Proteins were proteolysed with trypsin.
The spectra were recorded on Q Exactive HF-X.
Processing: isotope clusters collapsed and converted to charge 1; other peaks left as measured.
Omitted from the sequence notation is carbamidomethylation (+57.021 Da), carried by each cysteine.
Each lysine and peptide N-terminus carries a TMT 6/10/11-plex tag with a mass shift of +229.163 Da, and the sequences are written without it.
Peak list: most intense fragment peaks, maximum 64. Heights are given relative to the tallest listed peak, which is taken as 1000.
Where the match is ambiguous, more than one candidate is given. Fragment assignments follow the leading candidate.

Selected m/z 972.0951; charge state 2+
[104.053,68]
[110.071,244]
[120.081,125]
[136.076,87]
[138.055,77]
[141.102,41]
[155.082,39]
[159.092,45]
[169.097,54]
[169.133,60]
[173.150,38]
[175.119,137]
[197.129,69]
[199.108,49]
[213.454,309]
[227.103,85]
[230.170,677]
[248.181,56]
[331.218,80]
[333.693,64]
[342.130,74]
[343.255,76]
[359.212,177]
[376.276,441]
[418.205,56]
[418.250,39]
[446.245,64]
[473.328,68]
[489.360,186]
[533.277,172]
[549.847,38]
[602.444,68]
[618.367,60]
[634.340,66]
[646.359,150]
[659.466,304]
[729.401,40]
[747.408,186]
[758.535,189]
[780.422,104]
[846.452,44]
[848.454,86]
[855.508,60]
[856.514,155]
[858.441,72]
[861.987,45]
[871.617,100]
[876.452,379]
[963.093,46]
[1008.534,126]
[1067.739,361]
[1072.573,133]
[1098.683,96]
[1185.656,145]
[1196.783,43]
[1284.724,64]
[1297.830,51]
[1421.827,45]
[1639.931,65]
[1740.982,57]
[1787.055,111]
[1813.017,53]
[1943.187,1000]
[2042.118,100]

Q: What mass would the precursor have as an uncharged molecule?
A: Evaluating 2 × (m/z − 1.00728) gives 1942.176 Da.

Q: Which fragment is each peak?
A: 376.276 = y(1); 489.360 = y(2); 602.444 = y(3); 659.466 = y(4); 758.535 = y(5); 871.617 = y(6); 1067.739 = y(8); 1196.783 = y(9); 1297.830 = y(10); 359.212 = b(1); 446.245 = b(2); 533.277 = b(3); 646.359 = b(4); 747.408 = b(5); 876.452 = b(6); 1072.573 = b(8); 1185.656 = b(9); 1284.724 = b(10); 729.401 = b(5)-H2O; 858.441 = b(6)-H2O; 331.218 = a(1); 418.250 = a(2); 618.367 = a(4); 848.454 = a(6); 963.093 = parent-H2O²⁺; 1943.187 = parent; 169.133 = int. PV-CO; 197.129 = int. PV; 199.108 = int. EP-CO; 227.103 = int. EP; 230.170 = intact tag

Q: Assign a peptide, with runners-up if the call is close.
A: ESSLTEPVIVGLLK
Confidence: firm, 99%

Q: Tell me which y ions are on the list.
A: y1, y2, y3, y4, y5, y6, y8, y9 and y10.

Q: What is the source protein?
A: Serine/threonine-protein phosphatase 2A 56 kDa regulatory subunit delta isoform (PPP2R5D, Q14738), residues 354 to 367.

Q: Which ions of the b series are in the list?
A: b1, b2, b3, b4, b5, b6, b8, b9 and b10.